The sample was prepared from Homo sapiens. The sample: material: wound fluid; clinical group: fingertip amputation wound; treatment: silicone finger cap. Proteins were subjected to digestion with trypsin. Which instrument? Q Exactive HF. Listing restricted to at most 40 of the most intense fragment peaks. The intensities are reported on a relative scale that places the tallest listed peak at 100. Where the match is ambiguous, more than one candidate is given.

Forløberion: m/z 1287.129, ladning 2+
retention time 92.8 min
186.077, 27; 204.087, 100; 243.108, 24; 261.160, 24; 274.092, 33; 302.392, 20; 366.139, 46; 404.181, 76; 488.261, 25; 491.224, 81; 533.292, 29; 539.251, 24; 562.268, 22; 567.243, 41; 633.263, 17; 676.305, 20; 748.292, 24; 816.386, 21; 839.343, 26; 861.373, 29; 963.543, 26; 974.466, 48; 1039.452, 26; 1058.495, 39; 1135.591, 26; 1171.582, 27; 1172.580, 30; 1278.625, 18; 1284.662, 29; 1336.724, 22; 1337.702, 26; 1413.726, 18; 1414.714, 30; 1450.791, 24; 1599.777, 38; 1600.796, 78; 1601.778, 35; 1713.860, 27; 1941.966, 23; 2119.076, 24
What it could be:
* [Carbamyl]-SMGGKEDLIWELLNQAQEHFGK (0.25)
* SMGGK[Carbamyl]EDLIWELLNQAQEHFGK (0.05)
* other (0.70)
Measured neutral mass: 2572.243 Da
Identified fragments (first sequence):
mz,ion
488.261,y4+
633.263,b6+
748.292,b7+
816.386,y7+
861.373,b8+
974.466,b9+
1058.495,y9+
1171.582,y10+
1172.580,y10+ iso1
1278.625,precursor-NH3++
1284.662,y11+
1413.726,y12+
1599.777,y13+